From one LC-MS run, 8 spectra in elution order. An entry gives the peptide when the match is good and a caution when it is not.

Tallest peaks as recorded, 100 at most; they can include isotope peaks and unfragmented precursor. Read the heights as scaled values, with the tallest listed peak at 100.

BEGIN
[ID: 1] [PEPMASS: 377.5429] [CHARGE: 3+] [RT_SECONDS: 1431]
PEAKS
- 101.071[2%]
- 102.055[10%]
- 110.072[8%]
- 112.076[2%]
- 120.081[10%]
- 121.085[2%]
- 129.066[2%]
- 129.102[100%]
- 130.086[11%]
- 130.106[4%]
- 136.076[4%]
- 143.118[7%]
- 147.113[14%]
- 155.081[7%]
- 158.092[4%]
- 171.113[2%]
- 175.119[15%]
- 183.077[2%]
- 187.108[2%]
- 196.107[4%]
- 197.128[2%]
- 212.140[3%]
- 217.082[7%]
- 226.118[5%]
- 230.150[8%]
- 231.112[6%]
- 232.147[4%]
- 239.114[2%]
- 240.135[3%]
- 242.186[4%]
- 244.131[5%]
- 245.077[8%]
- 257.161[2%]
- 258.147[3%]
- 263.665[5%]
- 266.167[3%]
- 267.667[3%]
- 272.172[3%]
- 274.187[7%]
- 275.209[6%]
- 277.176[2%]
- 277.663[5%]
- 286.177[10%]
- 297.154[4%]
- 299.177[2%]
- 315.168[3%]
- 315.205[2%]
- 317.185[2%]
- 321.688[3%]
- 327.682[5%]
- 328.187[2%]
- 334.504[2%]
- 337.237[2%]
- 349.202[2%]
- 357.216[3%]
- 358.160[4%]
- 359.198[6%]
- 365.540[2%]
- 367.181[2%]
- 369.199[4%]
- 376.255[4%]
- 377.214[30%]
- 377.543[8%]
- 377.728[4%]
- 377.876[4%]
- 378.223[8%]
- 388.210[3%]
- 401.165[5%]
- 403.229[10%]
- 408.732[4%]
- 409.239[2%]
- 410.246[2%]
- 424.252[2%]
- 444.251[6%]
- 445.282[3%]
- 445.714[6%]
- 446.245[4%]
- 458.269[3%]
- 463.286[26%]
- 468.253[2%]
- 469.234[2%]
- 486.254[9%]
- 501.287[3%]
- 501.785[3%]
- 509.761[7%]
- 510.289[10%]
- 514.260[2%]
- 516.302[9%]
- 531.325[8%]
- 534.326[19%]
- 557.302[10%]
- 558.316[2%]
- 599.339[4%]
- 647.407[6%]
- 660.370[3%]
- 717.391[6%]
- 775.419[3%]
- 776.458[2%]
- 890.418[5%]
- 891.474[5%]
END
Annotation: E immonium = 102.055, y1-NH3 = 158.092, y1 = 175.119, b2-H2O = 226.118, b2 = 244.131, y2-NH3 = 257.161, y4^2+ = 266.167, y2 = 274.187, b3-H2O = 297.154, b3 = 315.168, y5-H2O^2+ = 321.688, y6^2+ = 359.198, p^3+ = 377.543, p^3+ iso1 = 377.876, y3 = 403.229, y7^2+ = 408.732, y8^2+ = 444.251, y4 = 531.325, y5 = 660.370, y6 = 717.391
Best candidate: (fo)-SKAVGEKEVR
Confidence in the match: possible, 60%
Lower-ranked matches: S(fo)KAVGEKEVR (unlikely, 15%); SK(fo)AVGEKEVR (unlikely, 15%)
Localization is not certain.

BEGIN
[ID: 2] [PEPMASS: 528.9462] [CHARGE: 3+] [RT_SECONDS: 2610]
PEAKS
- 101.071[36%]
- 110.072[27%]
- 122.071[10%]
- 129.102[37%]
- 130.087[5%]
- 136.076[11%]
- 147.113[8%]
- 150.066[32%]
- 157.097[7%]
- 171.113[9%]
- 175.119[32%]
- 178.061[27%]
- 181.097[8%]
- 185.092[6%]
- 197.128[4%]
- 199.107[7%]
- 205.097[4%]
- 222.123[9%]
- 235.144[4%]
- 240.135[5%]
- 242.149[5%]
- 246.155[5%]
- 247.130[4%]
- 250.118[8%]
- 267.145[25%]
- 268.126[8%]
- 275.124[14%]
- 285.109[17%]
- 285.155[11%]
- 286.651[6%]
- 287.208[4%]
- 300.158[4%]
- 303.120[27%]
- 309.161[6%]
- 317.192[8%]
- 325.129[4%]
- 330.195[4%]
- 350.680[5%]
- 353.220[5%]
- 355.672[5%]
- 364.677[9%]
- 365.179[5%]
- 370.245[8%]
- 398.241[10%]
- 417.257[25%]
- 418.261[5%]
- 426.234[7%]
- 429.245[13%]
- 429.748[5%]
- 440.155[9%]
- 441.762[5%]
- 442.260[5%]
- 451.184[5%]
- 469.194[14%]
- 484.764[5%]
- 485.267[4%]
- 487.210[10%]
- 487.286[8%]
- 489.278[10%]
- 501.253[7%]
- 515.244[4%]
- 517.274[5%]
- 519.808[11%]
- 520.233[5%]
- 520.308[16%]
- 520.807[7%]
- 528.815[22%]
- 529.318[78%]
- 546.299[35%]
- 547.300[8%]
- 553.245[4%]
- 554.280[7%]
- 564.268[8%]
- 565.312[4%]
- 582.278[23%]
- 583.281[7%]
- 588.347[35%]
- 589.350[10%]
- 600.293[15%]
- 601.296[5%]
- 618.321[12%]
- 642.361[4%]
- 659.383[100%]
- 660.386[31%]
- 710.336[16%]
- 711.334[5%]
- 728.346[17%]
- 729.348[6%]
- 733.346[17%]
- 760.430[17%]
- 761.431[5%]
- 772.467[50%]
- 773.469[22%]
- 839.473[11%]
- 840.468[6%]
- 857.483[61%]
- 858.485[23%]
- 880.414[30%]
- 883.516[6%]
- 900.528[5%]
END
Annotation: Q immonium = 101.071, H immonium = 110.072, int PS-CO = 157.097, int PT-CO = 171.113, y1 = 175.119, int PT-H2O = 181.097, int PS = 185.092, int PT = 199.107, int IQ = 242.149, a2 = 275.124, b2-H2O = 285.109, int LEG = 300.158, b2 = 303.120, y6^2+ = 330.195, b6-H2O^2+ = 355.672, b6^2+ = 364.677, b6^2+ iso1 = 365.179, y4 = 417.257, y4 iso1 = 418.261, int PSIQ = 426.234, y8^2+ = 429.245, y8^2+ iso1 = 429.748, b4-H2O = 469.194, y9-NH3^2+ = 484.764, y9-NH3^2+ iso1 = 485.267, y5 = 546.299, y5 iso1 = 547.300, b5-H2O = 582.278, b5-H2O iso1 = 583.281, b5 = 600.293, b5 iso1 = 601.296, y6-NH3 = 642.361, y6 = 659.383, y6 iso1 = 660.386, b6-H2O = 710.336, b6-H2O iso1 = 711.334, b6 = 728.346, b6 iso1 = 729.348, y7 = 760.430, y7 iso1 = 761.431, y8-H2O = 839.473, y8 = 857.483, y8 iso1 = 858.485
Best candidate: (fo)-HHPSIQPTLEGGKR
Confidence in the match: likely, 80%
Lower-ranked matches: HHPS(fo)IQPTLEGGKR (unlikely, 5%)
Localization is not certain.

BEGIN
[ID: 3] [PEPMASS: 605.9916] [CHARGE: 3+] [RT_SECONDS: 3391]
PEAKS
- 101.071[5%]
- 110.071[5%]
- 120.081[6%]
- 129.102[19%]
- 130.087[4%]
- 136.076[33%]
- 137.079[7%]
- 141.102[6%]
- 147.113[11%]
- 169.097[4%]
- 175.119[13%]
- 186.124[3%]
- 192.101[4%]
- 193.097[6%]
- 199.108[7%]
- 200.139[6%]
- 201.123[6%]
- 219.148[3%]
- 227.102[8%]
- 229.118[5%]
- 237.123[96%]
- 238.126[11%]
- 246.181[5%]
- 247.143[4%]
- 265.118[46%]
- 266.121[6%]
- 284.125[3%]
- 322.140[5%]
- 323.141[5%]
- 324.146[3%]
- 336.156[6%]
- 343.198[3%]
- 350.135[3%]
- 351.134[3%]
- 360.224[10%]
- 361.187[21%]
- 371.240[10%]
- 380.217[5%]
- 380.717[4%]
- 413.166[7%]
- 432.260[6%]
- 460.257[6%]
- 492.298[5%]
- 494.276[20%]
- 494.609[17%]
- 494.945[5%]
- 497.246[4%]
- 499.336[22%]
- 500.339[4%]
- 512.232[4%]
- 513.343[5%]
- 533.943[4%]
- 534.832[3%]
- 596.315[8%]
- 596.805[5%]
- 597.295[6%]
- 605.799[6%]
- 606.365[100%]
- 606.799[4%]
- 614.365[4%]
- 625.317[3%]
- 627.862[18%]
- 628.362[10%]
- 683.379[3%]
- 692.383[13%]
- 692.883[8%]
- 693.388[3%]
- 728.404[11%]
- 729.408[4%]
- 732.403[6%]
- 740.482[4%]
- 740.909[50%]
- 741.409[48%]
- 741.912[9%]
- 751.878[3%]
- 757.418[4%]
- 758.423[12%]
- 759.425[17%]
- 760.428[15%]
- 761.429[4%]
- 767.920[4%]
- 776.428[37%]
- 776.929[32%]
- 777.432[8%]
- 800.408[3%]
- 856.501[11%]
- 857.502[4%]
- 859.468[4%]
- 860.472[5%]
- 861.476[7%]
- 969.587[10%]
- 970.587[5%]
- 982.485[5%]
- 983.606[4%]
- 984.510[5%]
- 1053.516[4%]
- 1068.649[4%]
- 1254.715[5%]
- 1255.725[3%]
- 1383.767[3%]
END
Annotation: Y immonium = 136.076, Y immonium iso1 = 137.079, int AP-CO = 141.102, int AP = 169.097, y1 = 175.119, y3^2+ = 186.124, int PE-CO = 199.108, int EV-CO = 201.123, int PE = 227.102, int EV = 229.118, a2 = 237.123, a2 iso1 = 238.126, b2 = 265.118, b2 iso1 = 266.121, int PEG = 284.125, b3 = 336.156, y3 = 371.240, int PEGE = 413.166, y13^3+ = 494.276, y13^3+ iso1 = 494.609, y13^3+ iso2 = 494.945, y4 = 499.336, y4 iso1 = 500.339, int PEGEV = 512.232, y9^2+ = 534.832, y5 = 614.365, int PEGEVL = 625.317, y11^2+ = 627.862, y11^2+ iso1 = 628.362, y12-H2O^2+ = 683.379, y12^2+ = 692.383, y12^2+ iso1 = 692.883, y12^2+ iso2 = 693.388, y6 = 728.404, y6 iso1 = 729.408, y13-NH3^2+ = 732.403, y13^2+ = 740.909, y13^2+ iso1 = 741.409, y13^2+ iso2 = 741.912, y14-NH3^2+ = 767.920, y14^2+ = 776.428, y14^2+ iso1 = 776.929, y14^2+ iso2 = 777.432, y7 = 856.501, y7 iso1 = 857.502, y8 = 969.587, y8 iso1 = 970.587, y9 = 1068.649, y11 = 1254.715, y11 iso1 = 1255.725, y12 = 1383.767
Best candidate: TYAPEGEVLKNDKPVR
Confidence in the match: confident, 99%
Elemental formula: C80H130N22O26
Theoretical neutral mass: 1814.9527 Da
Error: +0.2 ppm
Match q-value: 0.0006

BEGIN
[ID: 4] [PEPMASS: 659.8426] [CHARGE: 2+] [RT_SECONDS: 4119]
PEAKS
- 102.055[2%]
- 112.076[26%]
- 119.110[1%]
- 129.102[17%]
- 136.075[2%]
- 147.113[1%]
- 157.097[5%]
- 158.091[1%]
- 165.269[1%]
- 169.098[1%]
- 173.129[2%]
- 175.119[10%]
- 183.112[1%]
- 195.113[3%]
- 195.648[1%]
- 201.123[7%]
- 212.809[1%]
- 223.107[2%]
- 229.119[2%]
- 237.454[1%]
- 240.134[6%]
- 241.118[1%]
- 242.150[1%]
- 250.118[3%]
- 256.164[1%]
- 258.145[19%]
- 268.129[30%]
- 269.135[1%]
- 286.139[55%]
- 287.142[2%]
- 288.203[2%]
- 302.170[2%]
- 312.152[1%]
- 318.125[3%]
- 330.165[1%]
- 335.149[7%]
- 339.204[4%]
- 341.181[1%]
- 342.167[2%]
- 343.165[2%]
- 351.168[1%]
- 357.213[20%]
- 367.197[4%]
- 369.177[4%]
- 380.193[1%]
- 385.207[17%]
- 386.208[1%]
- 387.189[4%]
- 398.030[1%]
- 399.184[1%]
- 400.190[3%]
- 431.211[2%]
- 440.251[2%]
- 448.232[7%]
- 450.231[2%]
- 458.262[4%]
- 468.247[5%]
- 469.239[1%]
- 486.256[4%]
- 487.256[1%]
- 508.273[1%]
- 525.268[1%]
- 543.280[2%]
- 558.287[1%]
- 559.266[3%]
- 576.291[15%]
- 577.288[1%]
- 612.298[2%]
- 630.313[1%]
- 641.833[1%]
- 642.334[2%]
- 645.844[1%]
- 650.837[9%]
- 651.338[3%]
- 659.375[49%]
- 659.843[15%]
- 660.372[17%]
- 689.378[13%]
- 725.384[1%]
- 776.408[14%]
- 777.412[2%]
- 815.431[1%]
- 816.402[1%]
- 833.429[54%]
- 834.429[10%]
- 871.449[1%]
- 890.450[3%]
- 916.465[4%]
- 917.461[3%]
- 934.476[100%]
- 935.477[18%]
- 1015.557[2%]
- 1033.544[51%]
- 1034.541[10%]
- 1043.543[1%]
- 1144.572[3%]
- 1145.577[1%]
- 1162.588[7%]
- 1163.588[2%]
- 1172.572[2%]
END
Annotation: E immonium = 102.055, a1 = 129.102, b1 = 157.097, y1-NH3 = 158.091, int VT-CO = 173.129, y1 = 175.119, int VT-H2O = 183.112, int VT = 201.123, int EV = 229.119, int IQ = 242.150, a2 = 258.145, b2-H2O = 268.129, b2-H2O iso1 = 269.135, b2 = 286.139, b2 iso1 = 287.142, int EVT-H2O = 312.152, y2-NH3 = 318.125, int EVT = 330.165, y2 = 335.149, a3 = 357.213, b3-H2O = 367.197, y6-NH3^2+ = 380.193, b3 = 385.207, b3 iso1 = 386.208, int EVTG = 387.189, y3-NH3 = 431.211, y3 = 448.232, a4 = 458.262, b4-H2O = 468.247, b4 = 486.256, b4 iso1 = 487.256, y9-H2O^2+ = 508.273, b5-H2O = 525.268, b5 = 543.280, y4-NH3 = 559.266, y4 = 576.291, b6-H2O = 612.298, b6 = 630.313, p-H2O^2+ = 650.837, p-H2O^2+ iso1 = 651.338, p^2+ = 659.843, y5 = 689.378, b7-H2O = 725.384, y6 = 776.408, y6 iso1 = 777.412, y7-NH3 = 816.402, y7 = 833.429, y7 iso1 = 834.429, b8 = 871.449, y8-H2O = 916.465, y8-H2O iso1 = 917.461, y8 = 934.476, y8 iso1 = 935.477, y9 = 1033.544, y9 iso1 = 1034.541, b10 = 1144.572, b10 iso1 = 1145.577, y10 = 1162.588, y10 iso1 = 1163.588
Best candidate: (fo)-KEVTGSIQLC(cam)R
Confidence in the match: likely, 65%
Lower-ranked matches: K(fo)EVTGSIQLC(cam)R (unlikely, 20%)
Localization is not certain.

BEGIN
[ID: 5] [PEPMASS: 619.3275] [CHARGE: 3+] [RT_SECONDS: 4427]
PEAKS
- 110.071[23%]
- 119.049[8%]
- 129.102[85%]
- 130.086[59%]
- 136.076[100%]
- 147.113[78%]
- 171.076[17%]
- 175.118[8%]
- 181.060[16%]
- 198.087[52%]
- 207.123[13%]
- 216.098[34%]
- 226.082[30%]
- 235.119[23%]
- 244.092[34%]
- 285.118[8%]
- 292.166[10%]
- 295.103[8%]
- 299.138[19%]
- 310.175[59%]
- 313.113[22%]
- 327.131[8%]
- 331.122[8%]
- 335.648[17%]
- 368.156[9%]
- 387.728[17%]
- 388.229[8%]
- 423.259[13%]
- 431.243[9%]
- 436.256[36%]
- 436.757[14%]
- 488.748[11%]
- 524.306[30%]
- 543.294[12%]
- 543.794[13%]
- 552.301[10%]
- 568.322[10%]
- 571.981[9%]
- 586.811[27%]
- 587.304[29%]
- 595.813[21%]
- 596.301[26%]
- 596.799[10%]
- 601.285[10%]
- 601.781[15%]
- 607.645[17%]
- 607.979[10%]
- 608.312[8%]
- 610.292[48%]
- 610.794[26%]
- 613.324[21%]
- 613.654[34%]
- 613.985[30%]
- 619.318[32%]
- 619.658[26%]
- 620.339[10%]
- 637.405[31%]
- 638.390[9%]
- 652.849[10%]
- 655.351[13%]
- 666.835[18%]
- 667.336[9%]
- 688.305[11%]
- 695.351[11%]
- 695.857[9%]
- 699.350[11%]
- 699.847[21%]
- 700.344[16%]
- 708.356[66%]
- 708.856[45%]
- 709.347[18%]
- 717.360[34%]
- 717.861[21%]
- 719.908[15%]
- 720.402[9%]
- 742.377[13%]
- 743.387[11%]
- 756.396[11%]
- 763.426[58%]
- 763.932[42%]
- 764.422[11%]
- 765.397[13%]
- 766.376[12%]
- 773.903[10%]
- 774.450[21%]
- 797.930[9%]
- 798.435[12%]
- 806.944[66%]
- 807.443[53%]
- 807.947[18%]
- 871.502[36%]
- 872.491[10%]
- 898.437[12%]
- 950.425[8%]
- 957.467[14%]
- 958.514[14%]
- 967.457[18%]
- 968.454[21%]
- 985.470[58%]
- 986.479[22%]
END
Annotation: H immonium = 110.071, y1-H2O = 129.102, y1-NH3 = 130.086, Y immonium = 136.076, y1 = 147.113, int PH-CO = 207.123, a2 = 216.098, b2-H2O = 226.082, int PH = 235.119, b2 = 244.092, y2-H2O = 292.166, y2 = 310.175, b3-H2O = 313.113, b3 = 331.122, b6-H2O^2+ = 335.648, y6^2+ = 387.728, y6^2+ iso1 = 388.229, y3 = 423.259, y7^2+ = 436.256, y7^2+ iso1 = 436.757, y4 = 524.306, y15^3+ = 571.981, b11-H2O^2+ = 601.285, b11-NH3^2+ = 601.781, b11^2+ = 610.292, b11^2+ iso1 = 610.794, p-H2O^3+ = 613.324, p-NH3^3+ = 613.654, p-NH3^3+ iso1 = 613.985, b12^2+ = 666.835, b12^2+ iso1 = 667.336, b6 = 688.305, b13-H2O^2+ = 708.356, b13-H2O^2+ iso1 = 708.856, b13^2+ = 717.360, b13^2+ iso1 = 717.861, y12^2+ = 719.908, y13^2+ = 763.426, y13^2+ iso1 = 763.932, b14^2+ = 773.903, y6 = 774.450, y14-H2O^2+ = 797.930, y14-NH3^2+ = 798.435, y14^2+ = 806.944, y14^2+ iso1 = 807.443, y14^2+ iso2 = 807.947, y7 = 871.502, b8 = 898.437, a9 = 957.467, b9-H2O = 967.457, b9-H2O iso1 = 968.454, b9 = 985.470, b9 iso1 = 986.479
Best candidate: (fo)-NTSSNRPLSPHLTIYK
Confidence in the match: possible, 60%
Lower-ranked matches: NT(fo)SSNRPLSPHLTIYK (unlikely, 25%)
Localization is not certain.

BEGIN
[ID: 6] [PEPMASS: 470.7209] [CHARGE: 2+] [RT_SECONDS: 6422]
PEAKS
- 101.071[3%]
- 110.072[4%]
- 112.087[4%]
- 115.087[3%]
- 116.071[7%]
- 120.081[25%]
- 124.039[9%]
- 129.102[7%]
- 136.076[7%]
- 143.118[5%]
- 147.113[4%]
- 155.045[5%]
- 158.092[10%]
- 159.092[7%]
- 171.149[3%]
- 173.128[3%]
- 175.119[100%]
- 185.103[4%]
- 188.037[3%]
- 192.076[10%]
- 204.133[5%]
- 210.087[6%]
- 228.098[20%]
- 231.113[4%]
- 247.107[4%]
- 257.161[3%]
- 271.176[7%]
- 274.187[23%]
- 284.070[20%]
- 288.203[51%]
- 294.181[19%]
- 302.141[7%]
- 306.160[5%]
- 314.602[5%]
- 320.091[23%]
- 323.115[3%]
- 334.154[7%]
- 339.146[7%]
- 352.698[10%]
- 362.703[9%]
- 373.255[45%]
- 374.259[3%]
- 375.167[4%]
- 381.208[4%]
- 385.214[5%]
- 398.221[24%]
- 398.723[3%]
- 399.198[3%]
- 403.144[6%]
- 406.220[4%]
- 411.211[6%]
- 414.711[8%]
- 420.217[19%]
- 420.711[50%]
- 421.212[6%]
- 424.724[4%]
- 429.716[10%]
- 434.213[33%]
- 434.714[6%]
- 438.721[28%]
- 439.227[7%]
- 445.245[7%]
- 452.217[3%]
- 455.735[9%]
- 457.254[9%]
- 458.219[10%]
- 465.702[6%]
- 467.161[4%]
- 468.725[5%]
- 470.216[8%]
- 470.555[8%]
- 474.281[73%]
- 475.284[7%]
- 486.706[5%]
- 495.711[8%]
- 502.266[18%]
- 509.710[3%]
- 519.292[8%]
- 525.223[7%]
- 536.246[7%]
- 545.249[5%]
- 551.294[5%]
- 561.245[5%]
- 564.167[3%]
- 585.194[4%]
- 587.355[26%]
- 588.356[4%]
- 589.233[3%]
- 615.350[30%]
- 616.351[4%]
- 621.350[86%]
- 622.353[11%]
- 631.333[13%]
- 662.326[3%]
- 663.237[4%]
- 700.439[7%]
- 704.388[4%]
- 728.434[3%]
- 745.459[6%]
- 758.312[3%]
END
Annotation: R-NH3 immonium = 112.087, F immonium = 120.081, b2-H2O = 155.045, y1-NH3 = 158.092, W immonium = 159.092, y1 = 175.119, y2-NH3 = 271.176, y2 = 288.203, b3 = 320.091, p-CH4SO^2+ = 438.721, y3-NH3 = 457.254, b4 = 467.161, y3 = 474.281, y3 iso1 = 475.284, y4 = 621.350, y4 iso1 = 622.353, y5-CH4SO = 704.388
Best candidate: (fo)-SGM(ox)FWLR
Confidence in the match: probable, 90%
Elemental formula: C43H61N11O11S
Theoretical neutral mass: 939.4273 Da
Error: -0.0 ppm
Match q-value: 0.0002

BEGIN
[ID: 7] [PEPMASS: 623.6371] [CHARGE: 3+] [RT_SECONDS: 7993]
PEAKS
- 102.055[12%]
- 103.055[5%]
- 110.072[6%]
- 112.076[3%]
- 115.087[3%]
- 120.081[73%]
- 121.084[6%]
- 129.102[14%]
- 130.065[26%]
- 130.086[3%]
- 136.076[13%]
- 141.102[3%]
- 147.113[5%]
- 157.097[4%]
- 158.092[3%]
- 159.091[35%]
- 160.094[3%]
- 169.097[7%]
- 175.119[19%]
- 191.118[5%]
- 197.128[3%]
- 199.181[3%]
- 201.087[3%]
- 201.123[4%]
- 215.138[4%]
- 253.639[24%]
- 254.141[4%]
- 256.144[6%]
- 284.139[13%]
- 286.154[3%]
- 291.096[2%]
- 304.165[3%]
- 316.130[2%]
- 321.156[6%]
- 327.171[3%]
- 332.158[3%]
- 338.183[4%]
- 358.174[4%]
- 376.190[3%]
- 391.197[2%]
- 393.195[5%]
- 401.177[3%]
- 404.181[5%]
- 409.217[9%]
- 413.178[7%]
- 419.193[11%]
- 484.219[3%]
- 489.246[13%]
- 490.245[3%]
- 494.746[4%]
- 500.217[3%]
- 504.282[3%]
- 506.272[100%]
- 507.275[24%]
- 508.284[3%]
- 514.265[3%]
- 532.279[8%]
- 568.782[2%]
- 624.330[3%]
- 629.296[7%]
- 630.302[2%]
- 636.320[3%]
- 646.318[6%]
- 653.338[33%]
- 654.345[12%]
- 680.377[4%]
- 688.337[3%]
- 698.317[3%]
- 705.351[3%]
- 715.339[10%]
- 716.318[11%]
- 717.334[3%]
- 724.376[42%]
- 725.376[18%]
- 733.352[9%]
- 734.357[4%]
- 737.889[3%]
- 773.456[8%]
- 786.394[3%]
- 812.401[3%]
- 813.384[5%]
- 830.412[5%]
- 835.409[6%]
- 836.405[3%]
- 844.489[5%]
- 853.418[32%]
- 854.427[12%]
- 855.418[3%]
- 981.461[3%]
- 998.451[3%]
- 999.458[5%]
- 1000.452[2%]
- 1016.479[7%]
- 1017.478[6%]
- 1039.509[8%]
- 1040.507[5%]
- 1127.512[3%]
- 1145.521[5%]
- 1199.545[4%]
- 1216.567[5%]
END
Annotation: E immonium = 102.055, F immonium = 120.081, F immonium iso1 = 121.084, a1 = 129.102, Y immonium = 136.076, int PA-CO = 141.102, b1 = 157.097, y1-NH3 = 158.092, W immonium = 159.091, W immonium iso1 = 160.094, int PA = 169.097, y1 = 175.119, int EA = 201.087, y4^2+ = 253.639, y4^2+ iso1 = 254.141, int PW-CO = 256.144, int PW = 284.139, b2-H2O = 286.154, b2 = 304.165, int WE = 316.130, y2-NH3 = 321.156, y5^2+ = 327.171, int PAY = 332.158, y2 = 338.183, b6-H2O^2+ = 358.174, a3 = 391.197, b3-H2O = 401.177, y3 = 409.217, int PWE = 413.178, b3 = 419.193, int PWEA = 484.219, y4-NH3 = 489.246, y4-NH3 iso1 = 490.245, int SPWE = 500.217, a4 = 504.282, y4 = 506.272, y4 iso1 = 507.275, y4 iso2 = 508.284, b4-H2O = 514.265, b4 = 532.279, y9^2+ = 568.782, b5-NH3 = 629.296, b5-NH3 iso1 = 630.302, y5-NH3 = 636.320, b5 = 646.318, y5 = 653.338, y5 iso1 = 654.345, a6 = 705.351, b6-H2O = 715.339, b6-NH3 = 716.318, y12-NH3^2+ = 717.334, y6 = 724.376, y6 iso1 = 725.376, b6 = 733.352, b6 iso1 = 734.357, b7-H2O = 812.401, b7-NH3 = 813.384, b7 = 830.412, y7-H2O = 835.409, y7-H2O iso1 = 836.405, y7 = 853.418, y7 iso1 = 854.427, b8-NH3 = 999.458, b8 = 1016.479, b8 iso1 = 1017.478, y8 = 1039.509, y8 iso1 = 1040.507, b9-H2O = 1127.512, b9 = 1145.521, b10-NH3 = 1199.545, b10 = 1216.567
Best candidate: (fo)-KFDLNSPWEAFPAYR
Confidence in the match: likely, 75%

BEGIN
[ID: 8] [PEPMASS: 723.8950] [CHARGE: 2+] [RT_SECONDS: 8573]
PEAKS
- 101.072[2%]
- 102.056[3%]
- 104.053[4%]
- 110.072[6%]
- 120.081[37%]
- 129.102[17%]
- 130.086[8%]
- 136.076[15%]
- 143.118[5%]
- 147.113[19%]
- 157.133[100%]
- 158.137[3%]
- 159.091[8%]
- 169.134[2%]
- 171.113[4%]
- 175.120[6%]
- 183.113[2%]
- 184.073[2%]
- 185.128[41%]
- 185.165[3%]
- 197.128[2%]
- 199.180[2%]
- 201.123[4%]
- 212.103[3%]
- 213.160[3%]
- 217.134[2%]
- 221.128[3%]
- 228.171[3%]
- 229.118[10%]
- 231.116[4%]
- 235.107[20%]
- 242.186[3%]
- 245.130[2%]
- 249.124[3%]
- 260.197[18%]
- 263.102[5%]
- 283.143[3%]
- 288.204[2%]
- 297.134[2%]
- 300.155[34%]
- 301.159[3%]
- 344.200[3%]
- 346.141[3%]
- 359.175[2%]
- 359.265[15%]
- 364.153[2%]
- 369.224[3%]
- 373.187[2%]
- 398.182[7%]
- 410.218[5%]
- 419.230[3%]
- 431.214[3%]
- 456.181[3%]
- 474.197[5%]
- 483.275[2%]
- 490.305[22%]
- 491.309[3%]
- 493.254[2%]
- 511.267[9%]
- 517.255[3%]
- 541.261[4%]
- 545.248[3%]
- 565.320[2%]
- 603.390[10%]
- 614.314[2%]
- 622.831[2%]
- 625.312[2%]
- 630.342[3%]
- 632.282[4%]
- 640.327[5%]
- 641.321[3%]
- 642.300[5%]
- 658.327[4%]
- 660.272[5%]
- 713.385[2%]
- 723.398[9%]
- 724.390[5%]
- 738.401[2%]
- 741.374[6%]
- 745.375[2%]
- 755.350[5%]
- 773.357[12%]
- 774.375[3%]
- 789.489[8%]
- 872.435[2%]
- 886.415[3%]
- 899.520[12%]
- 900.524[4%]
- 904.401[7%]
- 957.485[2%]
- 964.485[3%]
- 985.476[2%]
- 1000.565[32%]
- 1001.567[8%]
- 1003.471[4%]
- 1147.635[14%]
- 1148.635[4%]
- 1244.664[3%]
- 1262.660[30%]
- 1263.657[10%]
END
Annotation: Q immonium = 101.072, M immonium = 104.053, F immonium = 120.081, y1-H2O = 129.102, y1-NH3 = 130.086, y1 = 147.113, a2 = 157.133, a2 iso1 = 158.137, W immonium = 159.091, b2 = 185.128, int VL-CO = 185.165, int LD-CO = 201.123, int T(-h2o)Q = 212.103, int VL = 213.160, int LD = 229.118, int MV = 231.116, int DF-CO = 235.107, y2-H2O = 242.186, int LM = 245.130, y2 = 260.197, int DF = 263.102, b3 = 300.155, b3 iso1 = 301.159, int LMV = 344.200, int DFT(-h2o) = 346.141, y3 = 359.265, int T(-h2o)QW = 398.182, int WLM = 431.214, int DFT(-h2o)Q = 474.197, y4 = 490.305, y4 iso1 = 491.309, int T(-h2o)QWL = 511.267, int FT(-h2o)QW = 545.248, y9-H2O^2+ = 565.320, y5 = 603.390, y10-H2O^2+ = 622.831, b8 = 957.485, y8 = 1000.565, y8 iso1 = 1001.567, y9 = 1147.635, y9 iso1 = 1148.635, y10 = 1262.660, y10 iso1 = 1263.657
Best candidate: ALDFT(-h2o)QWLMVLK
Confidence in the match: possible, 50%

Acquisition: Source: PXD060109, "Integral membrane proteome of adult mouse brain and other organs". Organism of origin: Mus musculus. The sample: genotype: wild type; material: skeletal muscle; extract: integral membrane fraction (carbonate-extracted); time: adult. For digestion, trypsin was used.